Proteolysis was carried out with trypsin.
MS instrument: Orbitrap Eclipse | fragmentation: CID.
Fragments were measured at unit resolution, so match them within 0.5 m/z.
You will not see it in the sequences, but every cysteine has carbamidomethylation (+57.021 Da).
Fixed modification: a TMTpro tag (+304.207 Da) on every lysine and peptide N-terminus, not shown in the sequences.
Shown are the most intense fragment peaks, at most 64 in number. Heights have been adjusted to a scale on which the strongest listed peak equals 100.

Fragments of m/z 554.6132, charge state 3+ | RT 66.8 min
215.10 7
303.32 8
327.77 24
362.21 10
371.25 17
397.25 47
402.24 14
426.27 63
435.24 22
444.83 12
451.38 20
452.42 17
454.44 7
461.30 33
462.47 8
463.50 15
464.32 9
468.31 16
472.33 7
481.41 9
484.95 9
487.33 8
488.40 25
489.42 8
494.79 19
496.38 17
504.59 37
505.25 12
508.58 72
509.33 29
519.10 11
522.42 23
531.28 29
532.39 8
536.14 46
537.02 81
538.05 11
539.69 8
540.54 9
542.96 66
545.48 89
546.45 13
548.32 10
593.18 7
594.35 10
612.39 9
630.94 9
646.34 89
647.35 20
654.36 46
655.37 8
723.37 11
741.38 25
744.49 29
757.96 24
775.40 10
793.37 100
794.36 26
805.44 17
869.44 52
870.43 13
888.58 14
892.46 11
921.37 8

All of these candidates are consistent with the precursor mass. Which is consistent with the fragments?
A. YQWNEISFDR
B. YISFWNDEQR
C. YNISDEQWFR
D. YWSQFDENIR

YWSQFDENIR (D).

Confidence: secure
Explained peaks:
y_6^2 397.25
y_3 402.24
y_7^2 461.30
b_1 468.31
y_8^2 504.59
b_5^2 508.58
y_4 531.28
y_4 iso1 532.39
b_7^2 630.94
y_5 646.34
y_5 iso1 647.35
b_2 654.36
b_2 iso1 655.37
b_3-H2O 723.37
b_3 741.38
b_9^2 744.49
y_6 793.37
y_6 iso1 794.36
b_4 869.44
b_4 iso1 870.43
y_7 921.37